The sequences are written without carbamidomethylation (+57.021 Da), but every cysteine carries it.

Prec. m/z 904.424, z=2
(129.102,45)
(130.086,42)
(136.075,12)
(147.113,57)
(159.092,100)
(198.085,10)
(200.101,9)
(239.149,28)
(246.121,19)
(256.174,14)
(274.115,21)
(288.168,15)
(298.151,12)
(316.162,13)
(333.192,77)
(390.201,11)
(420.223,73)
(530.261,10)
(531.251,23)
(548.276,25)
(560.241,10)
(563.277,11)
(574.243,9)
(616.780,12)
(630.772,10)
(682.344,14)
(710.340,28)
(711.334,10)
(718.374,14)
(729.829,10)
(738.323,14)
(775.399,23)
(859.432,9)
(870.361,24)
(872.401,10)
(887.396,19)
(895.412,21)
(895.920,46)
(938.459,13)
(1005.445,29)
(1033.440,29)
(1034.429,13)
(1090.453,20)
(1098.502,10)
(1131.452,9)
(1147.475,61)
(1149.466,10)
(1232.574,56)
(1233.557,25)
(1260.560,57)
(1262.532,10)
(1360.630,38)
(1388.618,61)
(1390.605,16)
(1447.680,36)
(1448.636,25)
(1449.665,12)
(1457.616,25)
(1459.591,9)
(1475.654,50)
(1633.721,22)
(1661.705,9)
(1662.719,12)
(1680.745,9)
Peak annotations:
147.113: y1
333.192: y2
420.223: y3
548.276: y4
718.374: y6
775.399: y7
938.459: y8
1098.502: y9
256.174: b2
563.277: b4
710.340: b5
870.361: b6
1033.440: b7
1090.453: b8
1147.475: b9
574.243: b9²⁺
1260.560: b10
630.772: b10²⁺
1388.618: b11
1475.654: b12
738.323: b12²⁺
1661.705: b13
129.102: y1-H2O
130.086: y1-NH3
316.162: y2-NH3
530.261: y4-H2O
531.251: y4-NH3
239.149: b2-NH3
1457.616: b12-H2O
729.829: b12-NH3²⁺
682.344: a5
1005.445: a7
1360.630: a11
1633.721: a13
895.412: prec-H2O²⁺
895.920: prec-NH3²⁺
246.121: internal SW-CO
274.115: internal SW
136.075: Imm-Y
159.092: Imm-W
1662.719: b13 isotope
Sequences that fit: {"VRCFFCYGGLQSWK": "99%"}
PTMs: only the fixed ones | Elemental formula: C83H118N22O20S2 | Monoisotopic mass: 1806.8334 Da | Matched intensity: 77% | Bond coverage: 11 of 13 | Observed mass: 1806.833 Da | Residues whose order the peaks leave open: V1-R2, C3-F4

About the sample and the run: The sample: run type: standard. Dissociation method: HCD. The sample consists of synthetic peptides.